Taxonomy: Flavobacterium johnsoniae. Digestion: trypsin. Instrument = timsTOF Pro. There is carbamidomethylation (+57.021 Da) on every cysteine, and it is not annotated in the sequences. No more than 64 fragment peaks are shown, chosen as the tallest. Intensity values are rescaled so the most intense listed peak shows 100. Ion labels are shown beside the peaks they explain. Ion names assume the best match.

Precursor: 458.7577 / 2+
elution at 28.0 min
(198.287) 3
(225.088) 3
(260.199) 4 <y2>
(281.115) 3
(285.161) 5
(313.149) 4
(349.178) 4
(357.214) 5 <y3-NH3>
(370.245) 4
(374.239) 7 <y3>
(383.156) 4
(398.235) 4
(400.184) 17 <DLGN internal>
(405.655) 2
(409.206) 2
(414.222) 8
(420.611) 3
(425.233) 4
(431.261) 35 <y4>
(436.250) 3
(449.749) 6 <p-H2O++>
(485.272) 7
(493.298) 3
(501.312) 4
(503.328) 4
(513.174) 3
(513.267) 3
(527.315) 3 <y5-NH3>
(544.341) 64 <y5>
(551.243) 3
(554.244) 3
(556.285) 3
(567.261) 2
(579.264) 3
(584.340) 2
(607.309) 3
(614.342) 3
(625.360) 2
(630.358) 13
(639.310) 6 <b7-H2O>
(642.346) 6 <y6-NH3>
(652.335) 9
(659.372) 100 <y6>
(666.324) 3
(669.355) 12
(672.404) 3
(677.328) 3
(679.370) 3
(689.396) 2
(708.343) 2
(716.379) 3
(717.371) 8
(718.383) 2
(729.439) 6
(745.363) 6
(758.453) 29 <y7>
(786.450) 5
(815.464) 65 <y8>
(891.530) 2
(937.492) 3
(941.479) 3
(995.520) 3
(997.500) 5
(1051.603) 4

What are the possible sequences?
1. TGVDLGNLK (confidence 0.99)